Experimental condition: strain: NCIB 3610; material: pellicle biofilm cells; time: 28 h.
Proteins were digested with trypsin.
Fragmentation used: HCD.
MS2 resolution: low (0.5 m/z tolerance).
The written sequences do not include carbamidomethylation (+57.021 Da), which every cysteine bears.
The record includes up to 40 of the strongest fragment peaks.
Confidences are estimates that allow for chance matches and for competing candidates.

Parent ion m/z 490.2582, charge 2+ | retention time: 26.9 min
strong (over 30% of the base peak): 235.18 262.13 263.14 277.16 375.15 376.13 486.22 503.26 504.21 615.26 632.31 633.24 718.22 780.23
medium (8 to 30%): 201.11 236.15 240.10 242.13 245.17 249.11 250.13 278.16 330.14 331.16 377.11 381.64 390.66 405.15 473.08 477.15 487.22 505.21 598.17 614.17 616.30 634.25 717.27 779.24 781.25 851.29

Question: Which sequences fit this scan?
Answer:
1. YVAGIVDDK: probable, 95%

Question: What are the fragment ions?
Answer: a2 at 235.18 | b2-H2O or y2-NH3 at 245.17 | y2 at 262.13 | b5-H2O at 486.22 | y7 at 717.27 | b7 at 718.22

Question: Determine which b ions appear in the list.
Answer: b7.

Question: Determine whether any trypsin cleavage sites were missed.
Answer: None present.